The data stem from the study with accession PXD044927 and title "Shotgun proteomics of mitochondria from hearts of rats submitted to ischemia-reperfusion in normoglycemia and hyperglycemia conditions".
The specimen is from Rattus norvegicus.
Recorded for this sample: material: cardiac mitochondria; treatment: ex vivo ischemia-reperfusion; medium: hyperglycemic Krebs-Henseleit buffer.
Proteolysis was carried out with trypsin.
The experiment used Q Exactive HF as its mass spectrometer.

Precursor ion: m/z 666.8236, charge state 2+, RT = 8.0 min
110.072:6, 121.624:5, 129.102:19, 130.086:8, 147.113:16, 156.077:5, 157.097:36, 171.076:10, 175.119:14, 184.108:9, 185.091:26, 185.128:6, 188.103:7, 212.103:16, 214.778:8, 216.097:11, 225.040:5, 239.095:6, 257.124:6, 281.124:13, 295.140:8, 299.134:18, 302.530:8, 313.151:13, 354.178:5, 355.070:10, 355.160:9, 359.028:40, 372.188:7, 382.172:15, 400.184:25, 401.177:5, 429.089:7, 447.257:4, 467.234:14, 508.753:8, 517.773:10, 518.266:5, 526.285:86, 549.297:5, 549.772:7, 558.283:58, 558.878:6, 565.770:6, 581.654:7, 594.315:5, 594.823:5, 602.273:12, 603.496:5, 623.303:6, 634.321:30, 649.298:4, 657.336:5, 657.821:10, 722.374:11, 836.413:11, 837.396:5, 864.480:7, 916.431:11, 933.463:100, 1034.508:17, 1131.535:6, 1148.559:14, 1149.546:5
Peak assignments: 147.113 is y1, 447.257 is y4, 722.374 is y7, 836.413 is y8, 933.463 is y9, 467.234 is y9^2, 1034.508 is y10, 1148.559 is y11, 623.303 is y12^2, 185.091 is b2, 299.134 is b3, 400.184 is b4, 129.102 is y1-H2O, 130.086 is y1-NH3, 916.431 is y9-NH3, 508.753 is y10-H2O^2, 1131.535 is y11-NH3, 565.770 is y11-H2O^2, 281.124 is b3-H2O, 382.172 is b4-H2O, 157.097 is a2, 372.188 is a4, 657.821 is precursor-H2O^2, 184.108 is internal PN-CO, 188.103 is internal NT-CO, 212.103 is internal PN, 216.097 is internal NT, 295.140 is internal PNT-H2O, 313.151 is internal PNT
ID: SPNTPNSSTNSVK
Match confidence: 0.99
Mods: none
Elemental formula: C53H89N17O23
Calculated mass: 1331.6317 Da
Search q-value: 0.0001
Precursor neutral mass: 1331.633 Da
Order not fixed by the main ion series: S7-T9, N10-V12